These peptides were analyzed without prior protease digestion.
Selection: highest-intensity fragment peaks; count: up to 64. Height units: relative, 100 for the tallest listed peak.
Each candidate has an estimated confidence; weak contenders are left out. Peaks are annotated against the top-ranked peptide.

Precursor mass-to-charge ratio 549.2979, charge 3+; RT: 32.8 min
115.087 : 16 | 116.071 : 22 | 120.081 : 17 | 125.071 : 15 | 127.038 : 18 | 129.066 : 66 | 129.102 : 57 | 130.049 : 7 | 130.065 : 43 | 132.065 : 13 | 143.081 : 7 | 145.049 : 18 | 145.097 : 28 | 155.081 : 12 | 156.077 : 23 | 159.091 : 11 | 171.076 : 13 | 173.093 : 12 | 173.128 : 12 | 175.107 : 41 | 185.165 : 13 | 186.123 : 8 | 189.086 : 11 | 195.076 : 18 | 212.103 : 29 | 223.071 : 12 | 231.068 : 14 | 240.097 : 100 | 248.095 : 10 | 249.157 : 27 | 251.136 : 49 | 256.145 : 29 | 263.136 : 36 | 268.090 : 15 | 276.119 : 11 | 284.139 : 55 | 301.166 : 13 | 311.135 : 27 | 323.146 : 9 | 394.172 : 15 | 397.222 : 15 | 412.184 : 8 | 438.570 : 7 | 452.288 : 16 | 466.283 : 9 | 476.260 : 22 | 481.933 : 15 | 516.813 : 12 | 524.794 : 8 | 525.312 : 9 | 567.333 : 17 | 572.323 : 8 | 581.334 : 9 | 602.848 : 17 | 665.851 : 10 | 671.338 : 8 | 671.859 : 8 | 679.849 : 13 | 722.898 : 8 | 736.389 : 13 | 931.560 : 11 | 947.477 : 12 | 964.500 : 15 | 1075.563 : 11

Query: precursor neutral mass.
The value is 1644.872 Da, the product of (m/z − 1.00728) and 3.

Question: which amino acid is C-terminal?
Glycine (G).

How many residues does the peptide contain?
The peptide has 14 residues.

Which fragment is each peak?
  175.11 y2
  240.10 b2
  311.14 b3
  412.18 b4
  947.48 b8
  1075.56 b9
  679.85 b11²⁺
  736.39 b12²⁺
  223.07 b2-NH3
  394.17 b4-H2O
  671.34 b11-NH3²⁺
  212.10 a2
  397.22 int PWL
  159.09 immonium W

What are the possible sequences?
(pyro)-QQATEHRLKPWLVG
Confidence: 99%

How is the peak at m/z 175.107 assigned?
m/z 175.107 represents y2, namely the last 2 residues (VG), charge 1+.

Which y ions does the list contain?
y2.